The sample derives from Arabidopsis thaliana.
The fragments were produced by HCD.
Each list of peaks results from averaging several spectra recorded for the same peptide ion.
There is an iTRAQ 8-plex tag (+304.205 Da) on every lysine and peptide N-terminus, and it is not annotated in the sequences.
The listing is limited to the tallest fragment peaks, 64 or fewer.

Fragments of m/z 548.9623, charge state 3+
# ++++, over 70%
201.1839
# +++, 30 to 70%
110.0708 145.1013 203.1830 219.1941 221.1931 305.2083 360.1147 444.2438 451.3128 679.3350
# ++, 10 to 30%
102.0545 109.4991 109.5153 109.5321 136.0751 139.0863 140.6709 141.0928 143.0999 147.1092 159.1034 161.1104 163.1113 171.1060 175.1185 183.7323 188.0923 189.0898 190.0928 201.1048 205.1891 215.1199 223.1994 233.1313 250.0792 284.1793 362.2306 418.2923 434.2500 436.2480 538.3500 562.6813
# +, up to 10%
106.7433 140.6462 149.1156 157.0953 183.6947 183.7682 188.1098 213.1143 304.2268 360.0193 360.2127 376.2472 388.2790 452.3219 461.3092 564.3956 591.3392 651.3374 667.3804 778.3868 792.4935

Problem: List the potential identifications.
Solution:
* MNEVAEESK | 0.99

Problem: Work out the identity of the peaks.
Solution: 451.3128 -> y1; 538.3500 -> y2; 667.3804 -> y3; 434.2500 -> y5++; 436.2480 -> b1; 679.3350 -> b3; 778.3868 -> b4; 651.3374 -> a3; 102.0545 -> immonium E; 305.2083 -> cleaved tag; 452.3219 -> y1 isotope

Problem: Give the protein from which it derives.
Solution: Heat shock 70 kDa protein 7, chloroplastic (HSP70-7, Q9LTX9), residues 153 to 161.